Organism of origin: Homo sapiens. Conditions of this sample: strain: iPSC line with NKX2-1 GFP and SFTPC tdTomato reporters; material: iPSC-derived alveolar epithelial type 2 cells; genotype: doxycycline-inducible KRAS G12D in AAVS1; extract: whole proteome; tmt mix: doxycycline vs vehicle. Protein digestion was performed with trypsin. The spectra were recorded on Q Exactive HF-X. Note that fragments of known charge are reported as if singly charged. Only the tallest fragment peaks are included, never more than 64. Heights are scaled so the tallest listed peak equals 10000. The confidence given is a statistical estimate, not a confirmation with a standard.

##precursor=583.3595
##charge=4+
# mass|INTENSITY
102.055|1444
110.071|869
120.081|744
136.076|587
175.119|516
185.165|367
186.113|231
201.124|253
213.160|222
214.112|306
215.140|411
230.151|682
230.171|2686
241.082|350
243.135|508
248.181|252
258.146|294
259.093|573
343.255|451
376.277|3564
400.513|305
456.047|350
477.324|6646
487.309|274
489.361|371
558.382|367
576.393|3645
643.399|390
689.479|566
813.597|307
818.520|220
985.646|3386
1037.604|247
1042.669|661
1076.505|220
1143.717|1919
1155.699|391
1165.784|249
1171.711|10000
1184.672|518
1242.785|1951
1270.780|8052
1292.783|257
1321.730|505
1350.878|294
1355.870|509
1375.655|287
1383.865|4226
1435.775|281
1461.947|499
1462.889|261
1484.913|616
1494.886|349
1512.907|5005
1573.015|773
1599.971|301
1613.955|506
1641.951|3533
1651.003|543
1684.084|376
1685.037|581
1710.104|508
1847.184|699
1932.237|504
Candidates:
1. (+229.16)-LIK(+229.16)GDGEVLEEIVTK(+229.16) 0.99
Modified residues: a TMT 6/10/11-plex tag on the N-terminus, a TMT 6/10/11-plex tag on K3 and a TMT 6/10/11-plex tag on K15; Molecular formula: C97[13C]12H187N20[15N]3O31; Calculated mass: 2329.4077 Da; Precursor error: +0.5 ppm; Intensity explained: 82%; Backbone bonds with an ion: 12 of 14; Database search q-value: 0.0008; Species: Homo sapiens; Measured neutral mass: 2329.409 Da
Fragment assignments: y1 (376.277), y2 (477.324), y3 (576.393), y4 (689.479), y5 (818.520), b1 (343.255), b3 (813.597), b5 (985.646), b6 (1042.669), b7 (1171.711), b8 (1270.780), b9 (1383.865), b10 (1512.907), b11 (1641.951), y3-H2O (558.382), b10-H2O (1494.886), a7 (1143.717), a8 (1242.785), a9 (1355.870), a10 (1484.913), a11 (1613.955), int. VL-CO (185.165), int. VT (201.124), int. VL (213.160), int. LE-CO (215.140), int. EE-H2O (241.082), int. LE (243.135), int. EE (259.093), int. IK(+229.16)GD (643.399), Imm-E (102.055), tag ion (230.171)